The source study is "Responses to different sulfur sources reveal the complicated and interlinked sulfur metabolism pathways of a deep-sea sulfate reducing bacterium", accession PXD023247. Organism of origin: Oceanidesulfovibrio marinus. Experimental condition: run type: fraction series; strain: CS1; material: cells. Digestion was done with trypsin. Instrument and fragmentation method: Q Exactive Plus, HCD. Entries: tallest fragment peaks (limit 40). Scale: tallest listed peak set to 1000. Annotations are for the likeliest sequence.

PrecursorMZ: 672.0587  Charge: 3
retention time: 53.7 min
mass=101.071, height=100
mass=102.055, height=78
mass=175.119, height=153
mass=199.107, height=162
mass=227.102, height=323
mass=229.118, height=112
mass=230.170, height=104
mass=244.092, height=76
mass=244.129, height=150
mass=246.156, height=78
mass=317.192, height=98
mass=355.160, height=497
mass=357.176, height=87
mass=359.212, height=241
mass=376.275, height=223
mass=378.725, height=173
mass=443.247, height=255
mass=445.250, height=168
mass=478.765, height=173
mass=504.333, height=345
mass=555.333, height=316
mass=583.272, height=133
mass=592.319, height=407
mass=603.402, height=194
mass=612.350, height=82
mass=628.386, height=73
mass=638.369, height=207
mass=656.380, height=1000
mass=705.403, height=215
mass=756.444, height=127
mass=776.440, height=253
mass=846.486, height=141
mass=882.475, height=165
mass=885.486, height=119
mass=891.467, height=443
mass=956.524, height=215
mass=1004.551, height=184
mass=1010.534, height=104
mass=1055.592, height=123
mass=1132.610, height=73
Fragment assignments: {"y1 +K(tmt)": 376.275, "y2 +Q": 504.333, "y3 +V": 603.402, "y5 +NE": 846.486, "b5": 756.444, "b6 +E": 885.486, "b7 +A": 956.524, "b8 +V": 1055.592, "imm Q": 101.071, "imm E": 102.055, "tag ion": 230.170}
Best match: (tmt)-QDALVEAVINEVQK(tmt) (confidence 99%)
Modifications: a TMT 6/10/11-plex tag on the N-terminus and a TMT 6/10/11-plex tag on K14
Calculated mass: 2013.1512 Da
Intensity explained: 22%
Species: Oceanidesulfovibrio marinus
Precursor neutral mass: 2013.154 Da
Residues whose order the peaks leave open: Q1-V5, N10-E11
Likely co-fragmented peptide: (tmt)-EPVTPEQLDALFQAAR (3+), giving y1 175.119, y2 246.156, y3 317.192, y4 445.250, b3 555.333, y5 592.319, b4 656.380, y6 705.403, y7 776.440, b6 882.475, y8 891.467, y9 1004.551, b7 1010.534, y10 1132.610